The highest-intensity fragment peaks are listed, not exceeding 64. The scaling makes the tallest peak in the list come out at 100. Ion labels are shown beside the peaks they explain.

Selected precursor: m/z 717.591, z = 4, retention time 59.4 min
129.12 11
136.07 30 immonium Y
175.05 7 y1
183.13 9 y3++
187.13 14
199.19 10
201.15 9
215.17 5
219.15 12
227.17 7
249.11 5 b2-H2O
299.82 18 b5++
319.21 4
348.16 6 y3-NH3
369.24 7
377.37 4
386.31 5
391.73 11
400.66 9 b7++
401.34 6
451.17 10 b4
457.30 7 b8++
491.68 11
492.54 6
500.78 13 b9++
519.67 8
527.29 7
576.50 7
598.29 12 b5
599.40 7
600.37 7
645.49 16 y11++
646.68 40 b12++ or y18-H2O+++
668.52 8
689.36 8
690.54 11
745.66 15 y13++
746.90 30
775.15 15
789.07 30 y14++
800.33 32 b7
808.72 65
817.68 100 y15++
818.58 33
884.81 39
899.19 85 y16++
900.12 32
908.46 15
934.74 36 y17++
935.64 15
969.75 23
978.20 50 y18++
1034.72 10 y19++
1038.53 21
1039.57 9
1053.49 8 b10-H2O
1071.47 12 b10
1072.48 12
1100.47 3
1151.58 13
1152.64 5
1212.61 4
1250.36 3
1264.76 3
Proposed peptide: HEALM[Oxidation]SDLSAYGSSIQALREQAQSCR
Assignment confidence: confident, 99%
Other candidates: none
Mods: oxidation on M5
Formula: C117H191N37O43S2
Theoretical neutral mass: 2866.3338 Da
Explained intensity: 52%
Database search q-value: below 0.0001
Protein match: Spectrin alpha chain, non-erythrocytic 1 (Sptan1, P16546)
Position in protein: 932-957

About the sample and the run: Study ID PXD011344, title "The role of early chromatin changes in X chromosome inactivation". The sample was sourced from Mus musculus. Conditions of this sample: strain: TX1072 female embryonic stem cell line or derived clone; material: embryonic stem cell nuclear extract; extract: anti-FLAG immunoprecipitation, on-bead digest. Peptides were produced with trypsin as the protease. Instrument: Orbitrap Fusion; fragmentation: HCD. Fragment masses are of low resolution, good to about 0.5 m/z.